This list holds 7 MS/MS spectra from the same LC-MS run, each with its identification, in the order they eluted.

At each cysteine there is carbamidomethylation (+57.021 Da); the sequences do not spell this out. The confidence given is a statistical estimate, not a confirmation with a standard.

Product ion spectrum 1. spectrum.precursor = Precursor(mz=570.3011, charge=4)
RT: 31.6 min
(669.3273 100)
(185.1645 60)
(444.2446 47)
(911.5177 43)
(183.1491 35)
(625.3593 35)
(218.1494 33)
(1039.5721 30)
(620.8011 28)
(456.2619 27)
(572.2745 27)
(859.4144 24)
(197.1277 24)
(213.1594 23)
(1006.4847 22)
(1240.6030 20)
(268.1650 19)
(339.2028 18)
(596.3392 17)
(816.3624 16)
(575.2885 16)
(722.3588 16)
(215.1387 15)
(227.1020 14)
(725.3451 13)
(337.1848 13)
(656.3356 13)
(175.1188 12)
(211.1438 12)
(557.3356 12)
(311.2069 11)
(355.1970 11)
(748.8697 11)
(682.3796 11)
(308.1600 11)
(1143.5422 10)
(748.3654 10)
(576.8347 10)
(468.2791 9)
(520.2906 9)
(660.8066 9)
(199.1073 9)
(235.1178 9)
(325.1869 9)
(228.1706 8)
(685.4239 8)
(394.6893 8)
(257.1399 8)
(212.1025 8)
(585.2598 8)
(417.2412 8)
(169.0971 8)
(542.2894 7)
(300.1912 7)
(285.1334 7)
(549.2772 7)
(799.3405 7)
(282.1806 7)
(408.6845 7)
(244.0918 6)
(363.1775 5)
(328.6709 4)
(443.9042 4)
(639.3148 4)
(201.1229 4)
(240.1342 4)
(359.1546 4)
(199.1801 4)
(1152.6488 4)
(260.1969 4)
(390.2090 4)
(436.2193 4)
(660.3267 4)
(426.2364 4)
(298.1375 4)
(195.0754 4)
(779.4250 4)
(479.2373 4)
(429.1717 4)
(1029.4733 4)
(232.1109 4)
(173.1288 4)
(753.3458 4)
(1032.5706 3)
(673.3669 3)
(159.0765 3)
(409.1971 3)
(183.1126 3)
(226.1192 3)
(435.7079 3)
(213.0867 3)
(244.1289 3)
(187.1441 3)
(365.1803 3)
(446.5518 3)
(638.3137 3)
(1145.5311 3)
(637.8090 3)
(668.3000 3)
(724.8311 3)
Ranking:
1) VKQDANCVNPLGAPEKLPEAK, 0.99
PTMs: only the fixed ones | Monoisotopic mass: 2277.1787 Da | Mass error: -1.5 ppm | Explained intensity: 39% | Measured neutral mass: 2277.175 Da
Peak identities: 201.1229: y(2)-NH3; 211.1438: b(2)-NH3; 218.1494: y(2); 226.1192: int(GAP); 228.1706: b(2); 268.1650: int(PLG); 298.1375: int(APE); 325.1869: int(NPL); 328.6709: b(6)^2; 337.1848: int(PEK-H2O); 339.2028: b(3)-NH3; 355.1970: int(PEK); 408.6845: b(7)^2; 417.2412: y(12)^3; 426.2364: y(4)-H2O; 429.1717: int(QDAN); 444.2446: y(4); 456.2619: y(8)^2; 468.2791: int(PEKL); 520.2906: y(10)^2; 542.2894: b(5); 557.3356: y(5); 576.8347: y(11)^2; 625.3593: y(12)^2; 639.3148: b(6)-NH3; 656.3356: b(6); 673.3669: y(13)-H2O^2; 682.3796: y(13)^2; 685.4239: y(6); 799.3405: b(7)-NH3; 816.3624: b(7); 911.5177: y(8); 1029.4733: b(9); 1039.5721: y(10); 1152.6488: y(11)

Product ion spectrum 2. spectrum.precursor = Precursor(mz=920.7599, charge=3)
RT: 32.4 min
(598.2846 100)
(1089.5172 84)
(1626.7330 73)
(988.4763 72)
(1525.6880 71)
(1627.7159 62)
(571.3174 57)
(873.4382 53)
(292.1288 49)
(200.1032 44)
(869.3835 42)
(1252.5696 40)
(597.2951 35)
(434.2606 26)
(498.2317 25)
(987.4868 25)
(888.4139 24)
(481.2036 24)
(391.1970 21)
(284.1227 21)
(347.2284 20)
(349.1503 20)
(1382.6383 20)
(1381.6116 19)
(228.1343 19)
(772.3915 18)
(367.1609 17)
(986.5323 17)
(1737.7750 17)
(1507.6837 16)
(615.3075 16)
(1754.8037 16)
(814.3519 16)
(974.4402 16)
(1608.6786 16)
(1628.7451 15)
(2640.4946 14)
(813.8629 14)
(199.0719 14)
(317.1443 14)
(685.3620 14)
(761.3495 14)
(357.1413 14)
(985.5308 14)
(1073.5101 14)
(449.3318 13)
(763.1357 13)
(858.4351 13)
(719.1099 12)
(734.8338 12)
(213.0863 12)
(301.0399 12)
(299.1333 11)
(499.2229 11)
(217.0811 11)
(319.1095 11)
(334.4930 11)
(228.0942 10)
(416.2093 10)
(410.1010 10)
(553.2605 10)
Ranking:
1) QATTNVYQVQTGSEYTDTSNHSSLK picked at isotope +1, 0.90
PTMs: none | Monoisotopic mass: 2758.2682 Da | Explained intensity: 73% | Measured neutral mass: 2759.258 Da (M+1 peak)
Peak identities: 199.0719: int(SE-H2O); 200.1032: b(2); 217.0811: int(SE); 228.1343: int(QV); 284.1227: b(3)-NH3; 292.1288: int(YQ); 299.1333: int(TTN-H2O); 317.1443: int(TTN); 347.2284: y(3); 391.1970: int(VYQ); 434.2606: y(4); 498.2317: b(5)-H2O; 499.2229: b(5)-NH3; 571.3174: y(5); 597.2951: b(6)-H2O; 598.2846: b(6)-NH3; 615.3075: b(6); 685.3620: y(6); 734.8338: y(13)^2; 761.3495: b(7)-NH3; 772.3915: y(7); 813.8629: y(15)^2; 869.3835: y(16)-NH3^2; 873.4382: y(8); 888.4139: b(8)-H2O; 987.4868: b(9)-H2O; 988.4763: y(9); 1089.5172: y(10); 1252.5696: y(11); 1381.6116: y(12); 1507.6837: b(14); 1525.6880: y(14); 1626.7330: y(15); 1737.7750: y(16)-NH3; 1754.8037: y(16)

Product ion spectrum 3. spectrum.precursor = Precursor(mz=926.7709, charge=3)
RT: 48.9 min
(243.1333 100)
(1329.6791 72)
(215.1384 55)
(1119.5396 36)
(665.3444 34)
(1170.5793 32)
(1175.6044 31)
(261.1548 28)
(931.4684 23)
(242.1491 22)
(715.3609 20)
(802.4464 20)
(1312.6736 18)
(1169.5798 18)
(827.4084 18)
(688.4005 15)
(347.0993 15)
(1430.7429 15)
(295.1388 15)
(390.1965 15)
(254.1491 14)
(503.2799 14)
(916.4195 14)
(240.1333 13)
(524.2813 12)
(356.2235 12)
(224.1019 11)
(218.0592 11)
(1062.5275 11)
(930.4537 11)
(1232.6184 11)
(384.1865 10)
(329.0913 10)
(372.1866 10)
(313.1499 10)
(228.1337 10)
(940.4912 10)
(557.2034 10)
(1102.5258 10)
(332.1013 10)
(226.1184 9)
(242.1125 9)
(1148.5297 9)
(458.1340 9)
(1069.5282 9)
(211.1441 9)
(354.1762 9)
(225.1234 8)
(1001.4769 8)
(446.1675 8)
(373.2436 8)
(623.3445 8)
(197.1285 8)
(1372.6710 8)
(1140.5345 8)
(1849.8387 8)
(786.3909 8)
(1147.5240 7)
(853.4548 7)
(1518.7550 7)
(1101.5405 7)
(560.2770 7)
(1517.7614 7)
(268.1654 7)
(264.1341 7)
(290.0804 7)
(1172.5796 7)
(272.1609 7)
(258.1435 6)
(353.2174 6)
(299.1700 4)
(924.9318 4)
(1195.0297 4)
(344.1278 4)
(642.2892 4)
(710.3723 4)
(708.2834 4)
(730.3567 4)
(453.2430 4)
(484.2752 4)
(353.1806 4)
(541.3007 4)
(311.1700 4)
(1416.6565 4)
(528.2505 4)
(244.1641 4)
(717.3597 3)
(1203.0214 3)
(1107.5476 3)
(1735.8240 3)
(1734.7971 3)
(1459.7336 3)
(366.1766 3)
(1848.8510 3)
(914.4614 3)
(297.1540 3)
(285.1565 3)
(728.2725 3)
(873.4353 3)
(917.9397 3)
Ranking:
1) LELQGCEVNGCSTPLGMENGKIENK picked at isotope +1, 0.90
PTMs: only the fixed ones | Monoisotopic mass: 2776.2830 Da | Explained intensity: 61% | Measured neutral mass: 2777.291 Da (M+1 peak)
Peak identities: 211.1441: int(PL); 215.1384: a(2); 218.0592: int(GC); 225.1234: b(2)-H2O; 242.1491: int(LQ); 243.1333: b(2); 261.1548: y(2); 268.1654: int(PLG); 290.0804: int(CE); 299.1700: int(LQG); 329.0913: int(GCE-H2O); 332.1013: int(NGC); 347.0993: int(GCE); 356.2235: b(3); 372.1866: y(3)-H2O; 390.1965: y(3); 446.1675: int(GCEV); 484.2752: b(4); 503.2799: y(4); 524.2813: b(5)-NH3; 528.2505: int(PLGME); 541.3007: b(5); 560.2770: y(10)^2; 642.2892: int(PLGMEN); 665.3444: y(12)^2; 688.4005: y(6); 802.4464: y(7); 914.4614: y(8)-NH3; 916.4195: y(17)-NH3^2; 924.9318: y(17)^2; 931.4684: y(8); 1062.5275: y(9); 1101.5405: y(10)-H2O; 1102.5258: y(10)-NH3; 1119.5396: y(10); 1147.5240: y(21)^2; 1203.0214: y(22)-NH3^2; 1232.6184: y(11); 1312.6736: y(12)-NH3; 1329.6791: y(12); 1430.7429: y(13); 1517.7614: y(14); 1518.7550: y(14) isotope; 1734.7971: y(16); 1848.8510: y(17); 1849.8387: y(17) isotope

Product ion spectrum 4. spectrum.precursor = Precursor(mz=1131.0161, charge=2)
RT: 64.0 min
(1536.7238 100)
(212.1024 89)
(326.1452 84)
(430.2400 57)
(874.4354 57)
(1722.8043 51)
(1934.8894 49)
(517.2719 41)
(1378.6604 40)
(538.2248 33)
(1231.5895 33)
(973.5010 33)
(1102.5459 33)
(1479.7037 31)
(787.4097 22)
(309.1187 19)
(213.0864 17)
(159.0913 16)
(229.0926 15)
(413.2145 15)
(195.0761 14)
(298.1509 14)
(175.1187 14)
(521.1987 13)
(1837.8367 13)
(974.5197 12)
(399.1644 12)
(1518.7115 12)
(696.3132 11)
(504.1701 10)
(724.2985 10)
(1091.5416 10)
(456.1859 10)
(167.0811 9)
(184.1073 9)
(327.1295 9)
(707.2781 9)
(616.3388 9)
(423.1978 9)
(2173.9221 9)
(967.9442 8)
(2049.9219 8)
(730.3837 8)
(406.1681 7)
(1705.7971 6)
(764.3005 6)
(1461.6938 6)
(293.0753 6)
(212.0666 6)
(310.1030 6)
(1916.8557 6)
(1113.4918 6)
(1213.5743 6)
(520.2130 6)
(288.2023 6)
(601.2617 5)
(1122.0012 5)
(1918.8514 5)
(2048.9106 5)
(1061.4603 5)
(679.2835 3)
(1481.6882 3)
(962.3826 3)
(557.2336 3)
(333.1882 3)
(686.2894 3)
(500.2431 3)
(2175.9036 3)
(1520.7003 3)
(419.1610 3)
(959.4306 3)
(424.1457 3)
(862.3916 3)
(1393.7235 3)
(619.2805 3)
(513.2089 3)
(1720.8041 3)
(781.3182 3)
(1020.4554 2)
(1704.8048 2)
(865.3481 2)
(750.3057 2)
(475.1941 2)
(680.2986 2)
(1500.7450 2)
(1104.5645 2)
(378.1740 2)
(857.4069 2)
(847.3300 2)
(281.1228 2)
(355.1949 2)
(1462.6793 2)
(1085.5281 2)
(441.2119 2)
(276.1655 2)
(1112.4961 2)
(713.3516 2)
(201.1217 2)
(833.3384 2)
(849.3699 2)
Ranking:
1) PNNPDWGTFEEVSGNVSPGTR picked at isotope +1, 0.90
PTMs: none | Monoisotopic mass: 2259.0192 Da | Explained intensity: 87% | Measured neutral mass: 2260.018 Da (M+1 peak)
Peak identities: 159.0913: W immonium; 175.1187: y(1); 184.1073: a(2); 195.0761: b(2)-NH3; 212.1024: b(2); 213.0864: int(PD); 229.0926: int(NN); 276.1655: y(2); 298.1509: a(3); 309.1187: b(3)-NH3; 326.1452: b(3); 327.1295: int(NPD); 333.1882: y(3); 399.1644: int(PDW); 406.1681: b(4)-NH3; 413.2145: y(4)-NH3; 423.1978: b(4); 430.2400: y(4); 456.1859: int(PDWG); 500.2431: y(5)-NH3; 513.2089: int(NPDW); 517.2719: y(5); 520.2130: b(5)-H2O; 521.1987: b(5)-NH3; 538.2248: b(5); 557.2336: int(PDWGT); 616.3388: y(6); 696.3132: a(6); 707.2781: b(6)-NH3; 713.3516: y(7)-NH3; 724.2985: b(6); 730.3837: y(7); 764.3005: b(7)-NH3; 781.3182: b(7); 787.4097: y(8); 857.4069: y(9)-NH3; 865.3481: b(8)-NH3; 874.4354: y(9); 959.4306: y(18)-NH3^2; 967.9442: y(18)^2; 973.5010: y(10); 1085.5281: y(11)-NH3; 1102.5459: y(11); 1122.0012: prec-NH3^2; 1213.5743: y(12)-H2O; 1231.5895: y(12); 1378.6604: y(13); 1461.6938: y(14)-H2O; 1462.6793: y(14)-NH3; 1479.7037: y(14); 1518.7115: y(15)-H2O; 1536.7238: y(15); 1704.8048: y(16)-H2O; 1705.7971: y(16)-H2O isotope; 1722.8043: y(16); 1837.8367: y(17); 1934.8894: y(18); 2048.9106: y(19); 2049.9219: y(19) isotope

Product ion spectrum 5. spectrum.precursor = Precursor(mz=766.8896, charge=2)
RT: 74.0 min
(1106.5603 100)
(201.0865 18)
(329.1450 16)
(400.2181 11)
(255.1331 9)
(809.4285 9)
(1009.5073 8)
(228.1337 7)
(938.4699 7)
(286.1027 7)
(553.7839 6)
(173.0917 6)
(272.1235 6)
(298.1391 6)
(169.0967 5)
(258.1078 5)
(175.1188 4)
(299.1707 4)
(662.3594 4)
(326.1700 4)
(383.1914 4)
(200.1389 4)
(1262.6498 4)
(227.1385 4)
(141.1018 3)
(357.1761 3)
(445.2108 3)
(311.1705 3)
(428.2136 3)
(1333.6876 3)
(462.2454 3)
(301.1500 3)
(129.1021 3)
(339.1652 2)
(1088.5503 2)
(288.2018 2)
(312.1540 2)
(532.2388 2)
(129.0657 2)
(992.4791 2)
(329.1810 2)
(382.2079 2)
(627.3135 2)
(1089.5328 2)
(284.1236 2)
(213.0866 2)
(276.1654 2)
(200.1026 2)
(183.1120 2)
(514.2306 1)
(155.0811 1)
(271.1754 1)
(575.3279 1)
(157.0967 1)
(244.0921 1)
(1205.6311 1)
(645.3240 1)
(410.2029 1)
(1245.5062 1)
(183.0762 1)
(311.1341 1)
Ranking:
1) [Carbamyl]-GVAGVPAEFSIWTR, 0.90
PTMs: carbamylation on the N-terminus | Monoisotopic mass: 1531.7783 Da | Mass error: -8.9 ppm | Explained intensity: 65% | Measured neutral mass: 1531.765 Da
Peak identities: 129.0657: int(AG); 129.1021: int(GV-CO); 141.1018: int(PA-CO); 157.0967: int(GV); 169.0967: int(PA); 173.0917: int(AE-CO); 175.1188: y(1); 183.0762: int(AE-H2O); 200.1026: b(2); 201.0865: int(AE); 228.1337: int(VAG); 276.1654: y(2); 298.1391: int(PAE); 462.2454: y(3); 532.2388: int(PAEFS); 553.7839: y(9)^2; 575.3279: y(4); 645.3240: int(PAEFSI); 662.3594: y(5); 809.4285: y(6); 938.4699: y(7); 992.4791: y(8)-NH3; 1009.5073: y(8); 1088.5503: y(9)-H2O; 1089.5328: y(9)-NH3; 1106.5603: y(9); 1205.6311: y(10); 1262.6498: y(11); 1333.6876: y(12)

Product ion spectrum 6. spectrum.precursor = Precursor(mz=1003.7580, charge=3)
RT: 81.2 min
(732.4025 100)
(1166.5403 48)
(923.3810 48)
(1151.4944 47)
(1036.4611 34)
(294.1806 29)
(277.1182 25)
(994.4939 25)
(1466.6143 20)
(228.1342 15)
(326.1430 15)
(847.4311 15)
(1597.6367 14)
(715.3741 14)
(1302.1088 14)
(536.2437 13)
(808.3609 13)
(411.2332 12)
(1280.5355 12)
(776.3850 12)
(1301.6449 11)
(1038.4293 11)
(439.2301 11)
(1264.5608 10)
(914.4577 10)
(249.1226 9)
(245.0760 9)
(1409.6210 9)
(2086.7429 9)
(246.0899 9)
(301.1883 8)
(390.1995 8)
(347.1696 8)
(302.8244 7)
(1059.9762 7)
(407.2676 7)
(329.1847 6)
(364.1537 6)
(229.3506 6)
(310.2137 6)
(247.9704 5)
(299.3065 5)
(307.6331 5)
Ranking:
1) TRYDSGQDLDEEGMNMGDFDPNNIFK picked at isotope +1, 0.90
PTMs: none | Monoisotopic mass: 3007.2600 Da | Explained intensity: 70% | Measured neutral mass: 3008.252 Da (M+1 peak)
Peak identities: 228.1342: int(NI); 245.0760: int(DE); 246.0899: int(MN); 294.1806: y(2); 326.1430: int(PNN); 407.2676: y(3); 439.2301: int(PNNI); 536.2437: b(4); 715.3741: y(6)-NH3; 732.4025: y(6); 808.3609: b(7); 847.4311: y(7); 923.3810: b(8); 994.4939: y(8); 1036.4611: b(9); 1151.4944: b(10); 1166.5403: y(10); 1280.5355: b(11); 1466.6143: b(13); 1597.6367: b(14)

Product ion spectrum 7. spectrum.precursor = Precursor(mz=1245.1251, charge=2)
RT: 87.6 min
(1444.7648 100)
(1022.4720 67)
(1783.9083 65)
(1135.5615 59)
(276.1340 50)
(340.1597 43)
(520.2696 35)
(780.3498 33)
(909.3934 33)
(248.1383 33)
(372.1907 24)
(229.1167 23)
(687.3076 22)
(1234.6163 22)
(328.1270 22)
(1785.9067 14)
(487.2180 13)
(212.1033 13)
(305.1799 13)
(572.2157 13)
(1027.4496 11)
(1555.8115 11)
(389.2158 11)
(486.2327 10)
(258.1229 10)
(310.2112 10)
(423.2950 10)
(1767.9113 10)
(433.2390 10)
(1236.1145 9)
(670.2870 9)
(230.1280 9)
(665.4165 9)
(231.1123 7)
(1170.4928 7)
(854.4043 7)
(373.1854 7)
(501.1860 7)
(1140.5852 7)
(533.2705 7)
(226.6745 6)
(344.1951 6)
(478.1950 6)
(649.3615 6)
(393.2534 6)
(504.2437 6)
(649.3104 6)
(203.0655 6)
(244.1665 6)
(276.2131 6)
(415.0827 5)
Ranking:
1) QFIDSNPNQPLVILEMESGASAK picked at isotope +1, 0.90
PTMs: none | Monoisotopic mass: 2487.2315 Da | Explained intensity: 81% | Measured neutral mass: 2488.236 Da (M+1 peak)
Peak identities: 203.0655: int(DS); 212.1033: int(NP); 229.1167: int(ID); 248.1383: a(2); 258.1229: b(2)-H2O; 276.1340: b(2); 305.1799: y(3); 310.2112: int(PLV); 340.1597: int(PNQ); 372.1907: b(3)-NH3; 389.2158: b(3); 423.2950: int(PLVI); 433.2390: y(5); 486.2327: b(4)-H2O; 487.2180: b(4)-NH3; 504.2437: b(4); 520.2696: y(6); 649.3104: y(7); 649.3615: int(PNQPLV); 665.4165: int(PLVILE); 687.3076: b(6)-H2O; 780.3498: y(8); 909.3934: y(9); 1022.4720: y(10); 1027.4496: b(9)-NH3; 1135.5615: y(11); 1234.6163: y(12); 1236.1145: prec-NH3^2; 1444.7648: y(14); 1783.9083: y(17)

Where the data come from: The specimen is from Homo sapiens. Sample conditions: clinical group: rheumatoid arthritis; material: CD8+ T cells; treatment: tocilizumab; time: 4 months; method: LC-MS/MS Q Exactive. Digestion was done with trypsin. Ions fragmented via HCD.